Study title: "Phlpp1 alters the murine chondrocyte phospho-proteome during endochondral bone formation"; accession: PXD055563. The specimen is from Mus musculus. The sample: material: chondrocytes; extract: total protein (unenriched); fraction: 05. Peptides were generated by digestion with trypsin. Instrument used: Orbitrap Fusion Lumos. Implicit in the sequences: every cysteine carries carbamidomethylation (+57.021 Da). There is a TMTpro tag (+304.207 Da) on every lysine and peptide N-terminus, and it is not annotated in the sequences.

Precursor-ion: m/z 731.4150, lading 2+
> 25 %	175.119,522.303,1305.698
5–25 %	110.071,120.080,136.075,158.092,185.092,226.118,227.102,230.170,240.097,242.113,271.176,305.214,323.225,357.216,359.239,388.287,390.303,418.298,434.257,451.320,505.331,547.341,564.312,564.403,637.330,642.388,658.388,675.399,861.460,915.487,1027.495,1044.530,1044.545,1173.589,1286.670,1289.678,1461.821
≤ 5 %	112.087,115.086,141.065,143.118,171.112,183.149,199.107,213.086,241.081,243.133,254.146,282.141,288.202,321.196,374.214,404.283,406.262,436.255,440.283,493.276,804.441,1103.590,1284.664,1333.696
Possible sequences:
#1 LEQEGLEALR [0.99]
Chemical formula: C57[13C]7H109N15[15N]2O21 | Precursor mass error: -0.3 ppm | Share of listed intensity explained: 32%
Fragment matches: immonium R-17 112.087, y1-17 158.092, y1 175.119, y2-17 271.176, y2 288.202, whole tag 305.214, y3 359.239, a1 390.303, b1 418.298, b2 547.341, y6 658.388, b3 675.399, b4 804.441, b5 861.460, y8 915.487, y9-17 1027.495, y9 1044.530, b7 1103.590, precursor 1461.821